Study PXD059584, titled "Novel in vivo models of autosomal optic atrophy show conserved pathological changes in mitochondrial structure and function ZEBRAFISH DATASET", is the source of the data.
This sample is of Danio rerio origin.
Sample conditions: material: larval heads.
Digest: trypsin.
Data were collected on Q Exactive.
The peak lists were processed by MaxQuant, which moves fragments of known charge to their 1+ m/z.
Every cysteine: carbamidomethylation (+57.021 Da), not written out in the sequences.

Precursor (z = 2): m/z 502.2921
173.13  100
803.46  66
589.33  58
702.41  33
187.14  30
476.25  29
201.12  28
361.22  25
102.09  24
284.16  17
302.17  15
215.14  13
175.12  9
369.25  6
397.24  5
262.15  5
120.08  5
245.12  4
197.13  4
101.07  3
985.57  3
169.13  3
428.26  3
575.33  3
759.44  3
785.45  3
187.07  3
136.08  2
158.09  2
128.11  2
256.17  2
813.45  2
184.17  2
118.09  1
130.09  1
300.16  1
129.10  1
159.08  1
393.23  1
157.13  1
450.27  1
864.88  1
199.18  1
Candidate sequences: {"SLTLLDVSR": 0.99}
Calculated mass: 1002.5710 Da | Error: -1.3 ppm | Intensity explained: 86% | From protein: Fibromodulin (fmoda, Q4V9E0) | Location: 190-198 | Precursor neutral mass: 1002.570 Da
Ion assignments: 158.09 (y1-NH3) | 173.13 (a2) | 175.12 (y1) | 187.14 (int(LT-CO)) | 197.13 (int(LT-H2O)) | 201.12 (b2) | 215.14 (int(LT)) | 245.12 (y2-NH3) | 262.15 (y2) | 284.16 (b3-H2O) | 302.17 (b3) | 361.22 (y3) | 393.23 (y7-H2O++) | 397.24 (b4-H2O) | 476.25 (y4) | 589.33 (y5) | 702.41 (y6) | 785.45 (y7-H2O) | 803.46 (y7)